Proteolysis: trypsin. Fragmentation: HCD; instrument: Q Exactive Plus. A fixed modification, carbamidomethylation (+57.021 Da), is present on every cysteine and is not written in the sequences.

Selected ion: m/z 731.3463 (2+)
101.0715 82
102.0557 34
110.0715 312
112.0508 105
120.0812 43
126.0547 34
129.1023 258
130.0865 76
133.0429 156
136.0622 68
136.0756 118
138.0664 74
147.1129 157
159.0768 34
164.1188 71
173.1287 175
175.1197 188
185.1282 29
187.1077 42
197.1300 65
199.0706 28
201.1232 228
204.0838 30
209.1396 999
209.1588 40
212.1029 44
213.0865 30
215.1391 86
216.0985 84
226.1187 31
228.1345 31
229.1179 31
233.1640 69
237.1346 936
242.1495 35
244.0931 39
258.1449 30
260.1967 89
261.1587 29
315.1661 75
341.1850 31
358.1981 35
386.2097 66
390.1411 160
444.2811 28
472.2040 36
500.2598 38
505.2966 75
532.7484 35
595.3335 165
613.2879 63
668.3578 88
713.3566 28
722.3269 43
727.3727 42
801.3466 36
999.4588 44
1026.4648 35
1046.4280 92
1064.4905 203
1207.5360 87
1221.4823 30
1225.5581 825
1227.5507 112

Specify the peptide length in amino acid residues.
Peptide length = 13 residues.

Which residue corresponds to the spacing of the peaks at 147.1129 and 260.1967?
The distance between the peaks is 113.0838, which fits the residue mass of leucine or isoleucine (L/I), 113.0841.

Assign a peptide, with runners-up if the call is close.
HVPEDTDYSGTLK
Match confidence: confident, 99%

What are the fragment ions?
102.0557 imm E
110.0715 imm H
129.1023 y1-H2O
130.0865 y1-NH3
136.0756 imm Y
147.1129 y1
159.0768 internal-GT
197.1300 internal-VP
209.1396 a2
215.1391 internal-TL
237.1346 b2
260.1967 y2
505.2966 y5
613.2879 y11 2+
668.3578 y6
999.4588 y9
1207.5360 y11-H2O
1225.5581 y11

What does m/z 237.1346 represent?
The ion observed at m/z 237.1346 is b2. It represents the first 2 residues (HV), charge 1+.

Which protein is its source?
glutamate--tRNA ligase (GL50803_0086681, A8BEZ0, Giardia intestinalis), residues 587 to 599.

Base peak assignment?
The peak at m/z 209.1396 belongs to a2, i.e. the first 2 residues (HV), charge 1+, minus CO.